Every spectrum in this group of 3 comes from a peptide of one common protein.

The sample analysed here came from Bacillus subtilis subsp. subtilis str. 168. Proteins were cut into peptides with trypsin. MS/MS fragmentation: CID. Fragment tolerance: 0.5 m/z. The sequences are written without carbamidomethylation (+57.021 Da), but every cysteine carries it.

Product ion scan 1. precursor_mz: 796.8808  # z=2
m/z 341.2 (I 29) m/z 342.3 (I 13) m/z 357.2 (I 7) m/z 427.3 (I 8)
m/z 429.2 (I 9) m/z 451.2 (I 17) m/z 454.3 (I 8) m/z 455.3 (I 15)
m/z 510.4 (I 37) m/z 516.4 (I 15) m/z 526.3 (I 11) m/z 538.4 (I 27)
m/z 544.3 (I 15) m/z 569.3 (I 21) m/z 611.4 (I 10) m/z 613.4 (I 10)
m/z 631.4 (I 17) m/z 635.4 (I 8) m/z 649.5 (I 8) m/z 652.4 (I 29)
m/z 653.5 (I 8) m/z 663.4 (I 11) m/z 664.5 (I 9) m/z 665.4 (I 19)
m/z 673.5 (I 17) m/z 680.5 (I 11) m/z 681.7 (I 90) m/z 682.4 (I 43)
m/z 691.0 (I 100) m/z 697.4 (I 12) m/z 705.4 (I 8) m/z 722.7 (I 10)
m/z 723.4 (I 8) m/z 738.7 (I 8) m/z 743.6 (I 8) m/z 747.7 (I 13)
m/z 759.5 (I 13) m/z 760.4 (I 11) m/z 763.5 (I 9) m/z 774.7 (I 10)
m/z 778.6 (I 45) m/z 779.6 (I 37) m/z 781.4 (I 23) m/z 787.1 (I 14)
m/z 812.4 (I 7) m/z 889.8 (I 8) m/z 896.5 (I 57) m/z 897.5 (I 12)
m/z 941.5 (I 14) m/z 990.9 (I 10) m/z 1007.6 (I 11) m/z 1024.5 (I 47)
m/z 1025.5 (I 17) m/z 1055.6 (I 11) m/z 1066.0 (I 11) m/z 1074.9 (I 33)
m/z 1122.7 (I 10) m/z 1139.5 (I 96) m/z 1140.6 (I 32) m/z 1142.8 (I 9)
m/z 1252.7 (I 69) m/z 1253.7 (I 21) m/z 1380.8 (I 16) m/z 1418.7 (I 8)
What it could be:
1. VIQLDQDENSFER, firm, 99%
Peak identities: 451.2: y3, 538.4: y4, 652.4: y5, 781.4: y6, 896.5: y7, 1024.5: y8, 1139.5: y9, 1252.7: y10, 1380.8: y11, 691.0: y11^2, 747.7: y12^2, 341.2: b3, 454.3: b4, 569.3: b5, 697.4: b6, 812.4: b7, 941.5: b8, 1055.6: b9, 1418.7: b12, 635.4: y5-NH3, 738.7: y12-H2O^2, 680.5: b6-NH3, 653.5: y5 M+1, 897.5: y7 M+1, 1025.5: y8 M+1, 1140.6: y9 M+1, 1253.7: y10 M+1

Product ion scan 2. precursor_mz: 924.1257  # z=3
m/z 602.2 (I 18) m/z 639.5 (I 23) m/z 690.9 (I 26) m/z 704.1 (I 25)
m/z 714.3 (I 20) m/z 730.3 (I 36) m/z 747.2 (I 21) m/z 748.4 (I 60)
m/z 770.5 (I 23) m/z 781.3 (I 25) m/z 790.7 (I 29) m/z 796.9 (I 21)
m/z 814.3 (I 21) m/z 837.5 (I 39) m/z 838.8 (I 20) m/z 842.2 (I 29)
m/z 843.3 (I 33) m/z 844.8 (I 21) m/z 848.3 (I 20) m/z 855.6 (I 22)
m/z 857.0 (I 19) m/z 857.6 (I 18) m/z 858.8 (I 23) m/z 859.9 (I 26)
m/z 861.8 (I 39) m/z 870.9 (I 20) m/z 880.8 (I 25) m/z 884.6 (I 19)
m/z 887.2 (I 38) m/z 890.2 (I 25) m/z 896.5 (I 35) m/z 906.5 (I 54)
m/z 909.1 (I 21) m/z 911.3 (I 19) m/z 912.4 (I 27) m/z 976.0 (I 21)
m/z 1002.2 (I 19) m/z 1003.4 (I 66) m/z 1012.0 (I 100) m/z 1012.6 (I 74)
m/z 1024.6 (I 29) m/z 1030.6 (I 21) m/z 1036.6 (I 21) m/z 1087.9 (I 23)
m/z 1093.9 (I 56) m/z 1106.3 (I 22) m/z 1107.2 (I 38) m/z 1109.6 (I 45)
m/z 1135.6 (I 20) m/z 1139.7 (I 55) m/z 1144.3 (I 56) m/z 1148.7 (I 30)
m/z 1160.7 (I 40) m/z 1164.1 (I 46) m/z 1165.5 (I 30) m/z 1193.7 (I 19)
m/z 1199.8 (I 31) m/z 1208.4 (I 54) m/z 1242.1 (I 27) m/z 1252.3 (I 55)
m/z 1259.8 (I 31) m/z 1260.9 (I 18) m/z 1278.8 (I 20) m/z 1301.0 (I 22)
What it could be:
1. GILAETYPSVFVIQLDQDENSFER, firm, 99%
Peak identities: 781.3: y6, 896.5: y7, 1024.6: y8, 1139.7: y9, 796.9: y13^2, 870.9: y14^2, 1012.0: y17^2, 1093.9: y18^2, 1144.3: y19^2, 1301.0: y22^2, 748.4: b7, 639.5: b12^2, 1160.7: b21^2

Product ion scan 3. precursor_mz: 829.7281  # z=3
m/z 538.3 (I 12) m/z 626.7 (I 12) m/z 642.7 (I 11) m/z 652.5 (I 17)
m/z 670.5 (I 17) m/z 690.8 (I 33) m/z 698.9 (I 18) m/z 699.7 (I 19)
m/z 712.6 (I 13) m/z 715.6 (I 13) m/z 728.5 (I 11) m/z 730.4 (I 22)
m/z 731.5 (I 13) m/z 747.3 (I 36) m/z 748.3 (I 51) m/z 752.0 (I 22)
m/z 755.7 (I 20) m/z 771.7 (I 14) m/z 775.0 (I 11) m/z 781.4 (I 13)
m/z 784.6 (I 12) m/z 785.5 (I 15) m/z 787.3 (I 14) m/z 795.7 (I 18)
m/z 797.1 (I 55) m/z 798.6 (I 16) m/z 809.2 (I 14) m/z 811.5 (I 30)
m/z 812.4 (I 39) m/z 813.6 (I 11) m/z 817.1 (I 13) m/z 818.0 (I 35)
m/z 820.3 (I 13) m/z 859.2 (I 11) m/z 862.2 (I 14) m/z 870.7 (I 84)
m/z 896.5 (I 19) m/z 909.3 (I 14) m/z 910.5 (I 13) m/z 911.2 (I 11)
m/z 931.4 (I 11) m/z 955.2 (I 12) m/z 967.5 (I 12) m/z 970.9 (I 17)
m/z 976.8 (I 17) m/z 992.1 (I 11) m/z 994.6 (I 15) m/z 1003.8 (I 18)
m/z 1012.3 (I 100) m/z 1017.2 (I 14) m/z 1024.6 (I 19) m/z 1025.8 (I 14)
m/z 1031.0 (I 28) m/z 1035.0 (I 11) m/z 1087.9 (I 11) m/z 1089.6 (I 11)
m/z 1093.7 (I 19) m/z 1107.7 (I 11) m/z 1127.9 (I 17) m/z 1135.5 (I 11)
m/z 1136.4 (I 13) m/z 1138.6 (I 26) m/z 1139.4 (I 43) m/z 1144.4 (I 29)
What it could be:
1. AETYPSVFVIQLDQDENSFER, firm, 99%
Peak identities: 538.3: y4, 652.5: y5, 781.4: y6, 896.5: y7, 1024.6: y8, 1139.4: y9, 690.8: y11^2, 747.3: y12^2, 797.1: y13^2, 870.7: y14^2, 1012.3: y17^2, 1093.7: y18^2, 1144.4: y19^2, 748.3: b7, 994.6: b9, 1107.7: b10, 730.4: b7-H2O, 731.5: b7-H2O M+1, 1025.8: y8 M+1

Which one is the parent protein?
Protein Veg (veg, P37466).

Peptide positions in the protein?
GILAETYPSVFVIQLDQDENSFER (36-59), AETYPSVFVIQLDQDENSFER (39-59), VIQLDQDENSFER (47-59).

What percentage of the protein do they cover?
Sequence coverage: 24/86 residues, 28%.